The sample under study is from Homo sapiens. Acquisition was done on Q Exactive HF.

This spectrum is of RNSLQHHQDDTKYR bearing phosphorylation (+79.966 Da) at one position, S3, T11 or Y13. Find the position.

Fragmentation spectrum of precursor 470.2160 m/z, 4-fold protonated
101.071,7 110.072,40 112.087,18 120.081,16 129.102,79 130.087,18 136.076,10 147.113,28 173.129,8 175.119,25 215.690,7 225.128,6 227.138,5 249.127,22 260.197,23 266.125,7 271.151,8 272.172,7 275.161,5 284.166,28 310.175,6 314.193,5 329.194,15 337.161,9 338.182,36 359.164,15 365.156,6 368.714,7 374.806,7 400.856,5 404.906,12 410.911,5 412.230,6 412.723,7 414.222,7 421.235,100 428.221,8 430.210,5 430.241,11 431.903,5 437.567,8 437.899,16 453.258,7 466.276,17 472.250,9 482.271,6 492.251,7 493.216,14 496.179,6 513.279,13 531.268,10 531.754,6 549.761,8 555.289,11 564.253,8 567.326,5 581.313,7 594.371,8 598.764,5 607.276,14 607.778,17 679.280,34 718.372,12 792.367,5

Placement on S3 fits y(4)(2+) at 284.166, y(8)(2+) at 531.754 and y(4) at 567.326; placement on T11 does not. The observation of y(4)(2+) at 284.166, y(2) at 338.182 and y(3) at 466.276 is consistent with S3 and inconsistent with Y13. Result: site S3, RNS[Phospho]LQHHQDDTKYR.

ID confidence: firm
Fragment assignments: y(1) (175.119), y(2) (338.182), y(3) (466.276), y(4) (567.326), y(4)(2+) (284.166), y(8)(2+) (531.754), b(2) (271.151), y(3)-NH3(2+) (225.128), y(4)-H2O(2+) (275.161), b(4)-H3PO4 (453.258), b(5)-H3PO4 (581.313), b(6)-H3PO4 (718.372), b(7)-H3PO4(2+) (428.221), b(8)-H3PO4(2+) (492.251), b(9)-H3PO4(2+) (549.761), b(10)-H3PO4(2+) (607.276), HQDD internal (496.179), Q immonium (101.071), H immonium (110.072), R-NH3 immonium (112.087), b(10)-H3PO4(2+) 13C (607.778)